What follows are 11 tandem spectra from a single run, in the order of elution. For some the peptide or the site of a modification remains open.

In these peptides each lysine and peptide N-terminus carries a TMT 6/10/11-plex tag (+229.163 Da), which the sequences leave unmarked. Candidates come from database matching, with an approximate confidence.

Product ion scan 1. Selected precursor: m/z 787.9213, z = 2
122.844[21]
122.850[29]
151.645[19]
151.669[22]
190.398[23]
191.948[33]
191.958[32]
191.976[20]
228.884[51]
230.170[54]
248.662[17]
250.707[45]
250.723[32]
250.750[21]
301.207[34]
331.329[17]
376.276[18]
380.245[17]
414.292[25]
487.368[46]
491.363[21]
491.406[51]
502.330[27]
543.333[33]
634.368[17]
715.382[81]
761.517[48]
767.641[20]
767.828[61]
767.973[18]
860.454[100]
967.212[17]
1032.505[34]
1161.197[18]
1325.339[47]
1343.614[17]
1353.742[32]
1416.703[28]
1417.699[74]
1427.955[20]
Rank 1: ALEGDPEQ(+0.98)EK
Estimated probability: 95%
Modifications: deamidation on Q8
Monoisotopic mass: 1573.8241 Da
Order not fixed by the main ion series: G4-D5, P6-E9
Explained peaks:
  230.170 whole tag
  301.207 b1
  376.276 y1
  414.292 b2
  543.333 b3
  715.382 b5
  860.454 y5
  1032.505 y7

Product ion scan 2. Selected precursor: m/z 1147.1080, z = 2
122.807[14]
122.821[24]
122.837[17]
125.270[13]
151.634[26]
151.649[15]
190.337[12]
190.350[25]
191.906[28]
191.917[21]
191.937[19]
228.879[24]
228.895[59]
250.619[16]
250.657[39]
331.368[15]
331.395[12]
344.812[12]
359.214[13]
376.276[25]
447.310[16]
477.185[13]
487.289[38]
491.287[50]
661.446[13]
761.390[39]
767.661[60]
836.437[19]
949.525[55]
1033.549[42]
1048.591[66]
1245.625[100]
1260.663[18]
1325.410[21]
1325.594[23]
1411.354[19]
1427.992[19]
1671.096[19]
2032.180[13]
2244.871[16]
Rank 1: EGISGYLVPN(+0.98)GESQQGAK
Estimated probability: 75%
Explained peaks:
  359.214 b1
  376.276 y1
  447.310 y2
  836.437 b6
  949.525 b7
  1033.549 y8
  1048.591 b8
  1245.625 y10
  1260.663 b10

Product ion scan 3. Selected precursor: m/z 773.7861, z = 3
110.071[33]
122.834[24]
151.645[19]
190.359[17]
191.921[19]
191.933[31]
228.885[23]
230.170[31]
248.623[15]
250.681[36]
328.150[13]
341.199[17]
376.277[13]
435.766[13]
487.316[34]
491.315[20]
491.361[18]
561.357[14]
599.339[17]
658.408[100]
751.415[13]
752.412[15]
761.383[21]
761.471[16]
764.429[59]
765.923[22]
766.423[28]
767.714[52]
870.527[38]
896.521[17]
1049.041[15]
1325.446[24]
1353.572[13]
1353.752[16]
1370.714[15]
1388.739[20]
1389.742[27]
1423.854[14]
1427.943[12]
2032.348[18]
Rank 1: IIQNATPTELLTHPANK
Estimated probability: 80%
Explained peaks:
  110.071 Imm-H
  230.170 whole tag
  328.150 int(PTE)
  376.277 y1
  561.357 y3
  658.408 y4
  870.527 b6
  896.521 y6
  1423.854 b11

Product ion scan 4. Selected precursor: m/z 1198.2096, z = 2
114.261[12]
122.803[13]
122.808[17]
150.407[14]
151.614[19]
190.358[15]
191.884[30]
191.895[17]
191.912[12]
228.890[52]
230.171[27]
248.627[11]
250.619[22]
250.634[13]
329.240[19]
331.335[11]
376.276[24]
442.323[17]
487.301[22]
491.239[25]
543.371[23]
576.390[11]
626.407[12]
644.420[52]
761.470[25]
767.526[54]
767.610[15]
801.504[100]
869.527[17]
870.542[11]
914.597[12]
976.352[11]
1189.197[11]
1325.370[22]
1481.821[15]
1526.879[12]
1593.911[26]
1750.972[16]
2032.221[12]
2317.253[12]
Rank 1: VLTTPQPVSEQALPQTVK isolated at M+1
Estimated probability: 98%
Modifications: only the fixed ones
Monoisotopic mass: 2393.3936 Da
Organism: Lacticaseibacillus rhamnosus
Order not fixed by the main ion series: P5-Q6, P7-A12, P14-Q15, T16-V17
Explained peaks:
  230.171 whole tag
  329.240 b1
  376.276 y1
  442.323 b2
  543.371 b3
  576.390 y3
  626.407 b4-H2O
  644.420 b4
  801.504 y5
  869.527 b6
  914.597 y6
  1189.197 precursor-NH3 2+
  1593.911 b13
  1750.972 y14

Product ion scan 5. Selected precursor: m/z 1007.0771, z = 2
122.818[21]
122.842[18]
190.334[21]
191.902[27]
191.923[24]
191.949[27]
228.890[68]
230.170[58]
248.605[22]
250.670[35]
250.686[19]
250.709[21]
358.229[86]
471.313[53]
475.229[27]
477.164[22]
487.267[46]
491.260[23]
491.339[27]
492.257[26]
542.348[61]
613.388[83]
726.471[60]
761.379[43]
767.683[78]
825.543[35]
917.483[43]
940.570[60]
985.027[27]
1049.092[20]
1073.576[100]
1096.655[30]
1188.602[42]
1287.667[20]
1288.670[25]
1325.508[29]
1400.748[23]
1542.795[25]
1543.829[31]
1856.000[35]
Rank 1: QLAAIVN(+0.98)GVPVTQPGYR
Estimated probability: 99%
Modifications: deamidation on N7
Monoisotopic mass: 2012.1258 Da
Order not fixed by the main ion series: G8-V9, P10-Q13, P14-R17
Explained peaks:
  230.170 whole tag
  358.229 b1
  471.313 b2
  475.229 y4-NH3
  492.257 y4
  542.348 b3
  613.388 b4
  726.471 b5
  825.543 b6
  917.483 y8
  940.570 b7
  1073.576 y10
  1096.655 b9
  1188.602 y11
  1287.667 y12
  1288.670 y12 iso1
  1400.748 y13

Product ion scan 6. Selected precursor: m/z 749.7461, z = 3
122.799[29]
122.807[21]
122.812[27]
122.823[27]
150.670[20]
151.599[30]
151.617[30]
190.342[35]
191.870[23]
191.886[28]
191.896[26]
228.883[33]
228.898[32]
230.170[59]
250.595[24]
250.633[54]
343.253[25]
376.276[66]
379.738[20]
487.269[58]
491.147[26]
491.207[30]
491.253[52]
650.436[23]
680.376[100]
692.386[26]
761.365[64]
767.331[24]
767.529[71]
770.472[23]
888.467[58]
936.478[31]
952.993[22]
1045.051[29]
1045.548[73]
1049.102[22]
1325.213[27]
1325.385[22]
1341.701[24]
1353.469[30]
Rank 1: unassigned

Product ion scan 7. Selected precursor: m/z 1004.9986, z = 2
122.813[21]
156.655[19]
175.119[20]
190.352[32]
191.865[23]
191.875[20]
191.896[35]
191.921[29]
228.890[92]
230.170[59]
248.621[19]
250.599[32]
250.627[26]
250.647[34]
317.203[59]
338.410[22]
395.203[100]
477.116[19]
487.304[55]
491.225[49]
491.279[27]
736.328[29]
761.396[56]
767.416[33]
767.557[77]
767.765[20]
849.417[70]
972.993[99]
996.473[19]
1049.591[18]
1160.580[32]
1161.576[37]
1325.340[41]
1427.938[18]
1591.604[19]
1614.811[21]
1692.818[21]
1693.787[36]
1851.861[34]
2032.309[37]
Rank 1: SPLNGFEADLPEN(+0.98)GYR
Estimated probability: 65%
Explained peaks:
  175.119 y1
  230.170 whole tag
  317.203 b1
  395.203 y3
  736.328 y6
  849.417 y7
  996.473 precursor-NH3 2+
  1160.580 b9
  1161.576 b9 iso1
  1614.811 b13

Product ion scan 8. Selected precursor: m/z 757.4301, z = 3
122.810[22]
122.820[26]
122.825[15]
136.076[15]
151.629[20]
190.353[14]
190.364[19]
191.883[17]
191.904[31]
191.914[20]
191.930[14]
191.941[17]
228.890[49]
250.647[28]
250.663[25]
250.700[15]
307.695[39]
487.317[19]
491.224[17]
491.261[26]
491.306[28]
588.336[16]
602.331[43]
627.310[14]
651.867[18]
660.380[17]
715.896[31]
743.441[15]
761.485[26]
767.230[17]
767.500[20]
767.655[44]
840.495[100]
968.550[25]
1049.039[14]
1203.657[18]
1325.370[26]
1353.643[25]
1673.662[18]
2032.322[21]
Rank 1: RLDIPSYEVQPGQ(+0.98)VIGLR
Estimated probability: 80%
Explained peaks:
  136.076 Imm-Y
  307.695 b3 2+
  602.331 b8 2+
  651.867 b9 2+
  715.896 b10 2+
  743.441 y7
  840.495 y8
  968.550 y9
  1203.657 b8

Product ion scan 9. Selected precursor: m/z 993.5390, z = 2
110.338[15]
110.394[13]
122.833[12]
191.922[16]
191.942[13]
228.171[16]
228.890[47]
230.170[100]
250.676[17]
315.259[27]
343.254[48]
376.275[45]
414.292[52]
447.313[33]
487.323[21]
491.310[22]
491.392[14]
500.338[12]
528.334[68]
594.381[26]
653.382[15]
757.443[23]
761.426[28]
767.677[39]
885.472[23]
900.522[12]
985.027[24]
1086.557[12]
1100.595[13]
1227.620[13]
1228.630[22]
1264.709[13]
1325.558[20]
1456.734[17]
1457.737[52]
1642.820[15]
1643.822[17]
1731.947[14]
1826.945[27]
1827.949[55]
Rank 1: LANPMEAEAAYFAK isolated at M+2
Estimated probability: 99%
Modifications: only the fixed ones
Monoisotopic mass: 1983.0541 Da
Organism: Lacticaseibacillus rhamnosus
Order not fixed by the main ion series: P4-M5, A7-A10
Explained peaks:
  230.170 whole tag
  315.259 a1
  343.254 b1
  376.275 y1
  414.292 b2
  447.313 y2
  500.338 a3
  528.334 b3
  594.381 y3
  757.443 y4
  885.472 b6
  1227.620 b10
  1228.630 y9
  1456.734 y11
  1457.737 y11 iso1

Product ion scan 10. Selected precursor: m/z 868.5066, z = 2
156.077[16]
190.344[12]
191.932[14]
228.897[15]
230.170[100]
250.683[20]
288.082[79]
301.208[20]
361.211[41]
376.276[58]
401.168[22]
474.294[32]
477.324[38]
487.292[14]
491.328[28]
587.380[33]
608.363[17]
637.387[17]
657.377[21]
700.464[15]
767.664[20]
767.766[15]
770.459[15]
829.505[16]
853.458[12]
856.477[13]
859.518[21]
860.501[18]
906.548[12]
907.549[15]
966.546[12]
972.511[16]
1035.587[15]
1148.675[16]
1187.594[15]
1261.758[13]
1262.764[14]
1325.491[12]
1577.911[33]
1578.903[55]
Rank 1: ALN(+0.98)QIITDFNK
Estimated probability: 75%
Alternative assignments: ALNQ(+0.98)IITDFNK 20%
Explained peaks, taking the likeliest candidate:
  230.170 whole tag
  301.208 b1
  376.276 y1
  637.387 y3
  657.377 b4
  770.459 b5
  853.458 y5
  966.546 y6

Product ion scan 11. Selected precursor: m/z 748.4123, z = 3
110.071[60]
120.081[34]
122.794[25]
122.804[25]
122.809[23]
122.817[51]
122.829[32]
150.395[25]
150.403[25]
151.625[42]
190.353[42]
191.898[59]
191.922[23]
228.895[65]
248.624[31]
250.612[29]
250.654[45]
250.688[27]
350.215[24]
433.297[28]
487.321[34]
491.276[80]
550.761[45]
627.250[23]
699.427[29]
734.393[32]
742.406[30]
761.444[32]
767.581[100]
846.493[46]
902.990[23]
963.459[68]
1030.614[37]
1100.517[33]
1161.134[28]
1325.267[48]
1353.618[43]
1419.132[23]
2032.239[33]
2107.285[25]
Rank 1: AADIVFLALHGGDGEN(+0.98)GK
Estimated probability: 75%
Explained peaks:
  110.071 Imm-H
  120.081 Imm-F
  433.297 y2
  550.761 y9 2+
  699.427 b5
  734.393 y5
  742.406 precursor-H2O 3+
  846.493 b6
  963.459 y8
  1030.614 b8
  1100.517 y9

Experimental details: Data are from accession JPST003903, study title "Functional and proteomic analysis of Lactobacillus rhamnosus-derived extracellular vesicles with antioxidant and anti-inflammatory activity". Material from Lacticaseibacillus rhamnosus was analysed. The study compares the proteomes of naturally secreted extracellular vesicles (EVs) and artificially generated cell-derived vesicles (CDVs) from a water kefir isolate of Lactobacillus rhamnosus. The vesicle types were also compared in antioxidant and anti-inflammatory cell assays. Six samples were TMT 6-plex labelled and pooled into one LC-MS/MS run. Sample details: strain: BS-Pro-8 (KCTC 15876BP); material: bacterial vesicles (extracellular vesicles and cell-derived vesicles, pooled); method: TMT 6-plex, nano-LC C18, Orbitrap Exploris 480; tmt channels: extracellular vesicles and cell-derived vesicles. The proteins were cleaved with trypsin. Fragmentation | HCD.